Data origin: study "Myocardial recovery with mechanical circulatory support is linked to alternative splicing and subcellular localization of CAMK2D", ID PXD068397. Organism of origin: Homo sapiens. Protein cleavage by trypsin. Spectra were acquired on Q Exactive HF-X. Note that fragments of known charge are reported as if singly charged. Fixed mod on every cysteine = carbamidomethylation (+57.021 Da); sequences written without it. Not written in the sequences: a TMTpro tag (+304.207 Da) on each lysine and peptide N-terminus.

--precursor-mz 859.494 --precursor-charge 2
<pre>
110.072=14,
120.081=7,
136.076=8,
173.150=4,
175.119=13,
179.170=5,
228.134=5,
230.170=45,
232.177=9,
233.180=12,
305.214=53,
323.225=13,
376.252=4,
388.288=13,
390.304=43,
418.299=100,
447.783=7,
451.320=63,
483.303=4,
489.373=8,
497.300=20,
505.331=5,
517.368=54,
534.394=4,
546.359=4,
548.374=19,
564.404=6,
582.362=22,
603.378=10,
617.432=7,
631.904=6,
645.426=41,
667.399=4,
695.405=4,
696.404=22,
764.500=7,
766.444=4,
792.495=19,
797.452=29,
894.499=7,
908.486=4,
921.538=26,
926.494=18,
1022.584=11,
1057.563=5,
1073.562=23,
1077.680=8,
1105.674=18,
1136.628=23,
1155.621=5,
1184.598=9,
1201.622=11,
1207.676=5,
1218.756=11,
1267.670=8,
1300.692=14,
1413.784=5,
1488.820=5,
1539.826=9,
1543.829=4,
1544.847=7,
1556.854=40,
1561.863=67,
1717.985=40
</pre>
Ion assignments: 418.299 -> b1, 451.320 -> y1, 517.368 -> b2, 305.214 -> tag ion, 390.304 -> a1, 645.426 -> b3, 1717.985 -> prec, 797.452 -> y4, 921.538 -> b5, 1073.562 -> y6, 1136.628 -> b7, 582.362 -> y2, 696.404 -> y3, 792.495 -> b4, 926.494 -> y5, 1300.692 -> y8, 1201.622 -> y7, 1022.584 -> b6, 1184.598 -> y7-NH3, 489.373 -> a2, 1267.670 -> b8, 764.500 -> a4, 617.432 -> a3, 120.081 -> immonium F, 228.134 -> int. VQ, 908.486 -> y5-H2O
Match: LVQFETNMK (confidence 99%)
Modifications: only the fixed ones | Theoretical neutral mass: 1716.9730 Da | Share of listed intensity explained: 61% | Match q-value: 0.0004 | From protein: Mitochondrial amidoxime reducing component 2 (MTARC2, Q969Z3) | Protein positions: 179-187 | Species: Homo sapiens